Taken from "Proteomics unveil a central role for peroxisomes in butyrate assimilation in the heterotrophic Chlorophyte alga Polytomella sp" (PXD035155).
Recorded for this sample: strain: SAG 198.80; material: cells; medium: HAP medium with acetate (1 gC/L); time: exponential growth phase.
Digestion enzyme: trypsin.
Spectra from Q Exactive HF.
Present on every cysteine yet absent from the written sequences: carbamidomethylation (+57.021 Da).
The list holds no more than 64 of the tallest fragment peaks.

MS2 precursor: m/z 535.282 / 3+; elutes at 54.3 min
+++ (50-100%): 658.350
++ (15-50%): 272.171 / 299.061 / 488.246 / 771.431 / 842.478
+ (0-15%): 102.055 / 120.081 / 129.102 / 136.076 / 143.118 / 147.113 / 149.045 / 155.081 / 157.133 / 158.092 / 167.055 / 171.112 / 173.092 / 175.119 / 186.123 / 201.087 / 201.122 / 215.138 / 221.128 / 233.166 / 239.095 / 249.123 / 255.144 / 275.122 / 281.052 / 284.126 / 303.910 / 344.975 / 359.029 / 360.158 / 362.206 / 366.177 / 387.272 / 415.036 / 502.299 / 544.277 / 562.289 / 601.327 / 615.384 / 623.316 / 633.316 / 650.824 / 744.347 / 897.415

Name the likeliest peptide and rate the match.
AETFLAEALGLSEPR
Conf.: confident
Alternative assignments: none in contention

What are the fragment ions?
102.055 [imm. E], 120.081 [imm. F], 143.118 [int LG-CO], 158.092 [y1-NH3], 171.112 [int LG], 173.092 [a2], 175.119 [y1], 201.087 [b2], 201.122 [int LS], 221.128 [int TF-CO], 249.123 [int TF], 255.144 [y2-NH3], 272.171 [y2], 284.126 [b3-H2O], 362.206 [int TFL], 488.246 [y4], 544.277 [b5-H2O], 562.289 [b5], 601.327 [y5], 633.316 [b6], 658.350 [y6], 744.347 [b7-H2O], 771.431 [y7], 842.478 [y8]